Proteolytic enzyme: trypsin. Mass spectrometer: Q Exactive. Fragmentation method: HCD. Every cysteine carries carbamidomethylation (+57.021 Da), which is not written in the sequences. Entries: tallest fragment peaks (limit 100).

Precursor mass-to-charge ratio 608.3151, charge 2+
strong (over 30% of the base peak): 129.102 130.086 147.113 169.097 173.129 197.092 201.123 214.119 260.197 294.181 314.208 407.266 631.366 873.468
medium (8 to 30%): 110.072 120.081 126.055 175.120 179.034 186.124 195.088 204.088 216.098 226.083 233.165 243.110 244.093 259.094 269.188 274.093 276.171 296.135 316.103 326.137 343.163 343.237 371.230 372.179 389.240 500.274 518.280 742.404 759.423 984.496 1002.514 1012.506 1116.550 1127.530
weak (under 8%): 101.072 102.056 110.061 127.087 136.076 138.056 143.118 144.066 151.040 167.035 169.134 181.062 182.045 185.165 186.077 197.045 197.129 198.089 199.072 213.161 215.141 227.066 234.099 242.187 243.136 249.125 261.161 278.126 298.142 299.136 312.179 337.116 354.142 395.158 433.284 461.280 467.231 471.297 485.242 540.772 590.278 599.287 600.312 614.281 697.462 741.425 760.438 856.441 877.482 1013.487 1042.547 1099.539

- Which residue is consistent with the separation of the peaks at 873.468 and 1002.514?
  The gap equals 129.046 and corresponds to glutamate (E), which has a residue mass of 129.043.

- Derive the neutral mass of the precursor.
  Neutral mass = 2 × (m/z − 1.00728) = 1214.616 Da.

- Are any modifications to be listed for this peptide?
  No modification to report.

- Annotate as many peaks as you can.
  y1 (147.113), y2 (260.197), y3 (389.240), y4 (518.280), y5 (631.366), y6 (759.423), y7 (873.468), y8 (1002.514), y9 (1116.550), b2 (214.119), b3 (343.163), y1-H2O (129.102), y1-NH3 (130.086), y2-H2O (242.187), y3-H2O (371.230), y4-H2O (500.274), y6-NH3 (742.404), y7-NH3 (856.441), y8-H2O (984.496), b2-NH3 (197.092), b3-NH3 (326.137), a2 (186.124), internal LEE (372.179), imm. Q (101.072), imm. E (102.056)

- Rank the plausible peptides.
  VNENQLEELK
Match confidence: very high